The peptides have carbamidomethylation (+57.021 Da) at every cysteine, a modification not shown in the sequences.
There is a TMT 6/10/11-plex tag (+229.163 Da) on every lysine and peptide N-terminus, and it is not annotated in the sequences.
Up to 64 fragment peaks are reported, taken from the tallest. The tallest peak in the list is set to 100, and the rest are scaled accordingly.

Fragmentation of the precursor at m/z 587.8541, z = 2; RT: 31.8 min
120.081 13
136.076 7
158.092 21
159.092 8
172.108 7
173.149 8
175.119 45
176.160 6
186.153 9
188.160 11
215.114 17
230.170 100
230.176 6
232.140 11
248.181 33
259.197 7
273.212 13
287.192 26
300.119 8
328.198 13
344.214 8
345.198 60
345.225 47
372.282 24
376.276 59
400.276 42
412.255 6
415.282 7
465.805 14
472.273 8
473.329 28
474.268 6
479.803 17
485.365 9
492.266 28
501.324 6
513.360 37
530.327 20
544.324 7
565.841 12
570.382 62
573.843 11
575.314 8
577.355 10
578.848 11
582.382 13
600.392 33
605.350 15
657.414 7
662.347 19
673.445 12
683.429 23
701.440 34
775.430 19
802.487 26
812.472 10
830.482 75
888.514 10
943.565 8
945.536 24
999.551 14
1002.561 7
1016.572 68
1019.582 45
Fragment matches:
158.092,y1-NH3
175.119,y1
215.114,y2-NH3
230.170,intact tag
232.140,y2
259.197,a1
287.192,b1
328.198,y3-NH3
345.225,y3
372.282,a2
400.276,b2
474.268,y4
485.365,a3
513.360,b3
575.314,y5
578.848,parent-H2O²⁺
582.382,b4-H2O
600.392,b4
662.347,y6
673.445,a5
683.429,b5-H2O
701.440,b5
775.430,y7
802.487,a6
812.472,b6-H2O
830.482,b6
888.514,y8
943.565,b7
Candidate sequences:
1) GLLSTEIGR 99%
PTMs: only the fixed ones | Calculated monoisotopic mass: 1173.6920 Da | Share of listed intensity explained: 51% | Bond coverage: 8 of 8 | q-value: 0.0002 | Source protein: Bicaudal D homolog 2 (Drosophila) (Bicd2, Q496Z1) | Position in protein: 585-593 | Species: Rattus norvegicus | Observed mass: 1173.694 Da

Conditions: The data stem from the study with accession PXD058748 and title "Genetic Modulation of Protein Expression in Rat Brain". Taxon: Rattus norvegicus. Sample conditions: material: whole brain. enzyme=trypsin. The instrument was Orbitrap Fusion, and the fragmentation method was HCD.